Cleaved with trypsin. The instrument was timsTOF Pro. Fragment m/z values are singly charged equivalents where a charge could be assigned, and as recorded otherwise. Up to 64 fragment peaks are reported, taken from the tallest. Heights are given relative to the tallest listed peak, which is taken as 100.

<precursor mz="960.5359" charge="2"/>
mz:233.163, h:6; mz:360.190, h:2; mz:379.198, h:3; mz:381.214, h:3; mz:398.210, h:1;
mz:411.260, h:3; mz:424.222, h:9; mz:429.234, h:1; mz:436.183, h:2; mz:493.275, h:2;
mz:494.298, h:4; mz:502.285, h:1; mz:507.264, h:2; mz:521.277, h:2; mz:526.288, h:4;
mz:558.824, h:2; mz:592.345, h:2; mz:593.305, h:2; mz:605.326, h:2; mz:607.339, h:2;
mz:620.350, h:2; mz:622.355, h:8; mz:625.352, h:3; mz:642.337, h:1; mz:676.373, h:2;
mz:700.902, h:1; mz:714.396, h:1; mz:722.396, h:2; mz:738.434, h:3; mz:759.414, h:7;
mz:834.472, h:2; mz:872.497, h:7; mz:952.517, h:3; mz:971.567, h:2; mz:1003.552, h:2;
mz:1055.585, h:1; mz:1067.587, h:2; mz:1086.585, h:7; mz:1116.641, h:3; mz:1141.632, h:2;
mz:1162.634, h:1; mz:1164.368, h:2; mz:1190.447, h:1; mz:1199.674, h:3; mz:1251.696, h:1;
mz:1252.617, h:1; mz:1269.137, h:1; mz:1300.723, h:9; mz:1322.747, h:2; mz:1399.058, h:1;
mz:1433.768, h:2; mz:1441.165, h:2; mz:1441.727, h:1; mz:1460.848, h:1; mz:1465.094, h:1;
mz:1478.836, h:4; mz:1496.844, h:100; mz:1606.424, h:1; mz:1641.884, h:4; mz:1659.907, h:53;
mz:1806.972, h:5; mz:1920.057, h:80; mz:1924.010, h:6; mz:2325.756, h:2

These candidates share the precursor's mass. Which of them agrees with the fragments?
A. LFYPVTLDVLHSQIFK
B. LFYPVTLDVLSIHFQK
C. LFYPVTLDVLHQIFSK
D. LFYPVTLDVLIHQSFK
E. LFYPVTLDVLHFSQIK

LFYPVTLDVLHQIFSK, candidate C.

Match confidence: secure
Explained peaks: 1496.844 -> y(13); 1920.057 -> parent; 1659.907 -> y(14); 1300.723 -> y(11); 424.222 -> b(3); 622.355 -> y(5); 1086.585 -> y(9); 872.497 -> y(7); 759.414 -> y(6); 233.163 -> a(2); 1806.972 -> y(15); 526.288 -> int(PVTLD); 494.298 -> y(4); 1641.884 -> y(14)-H2O; 1478.836 -> y(13)-H2O; 1199.674 -> y(10); 625.352 -> int(PVTLDV); 381.214 -> y(3); 411.260 -> int(PVTL); 592.345 -> a(5); 971.567 -> y(8); 521.277 -> b(4); 605.326 -> y(5)-NH3; 620.350 -> b(5); 360.190 -> int(YPV); 834.472 -> b(7); 429.234 -> int(VTLD)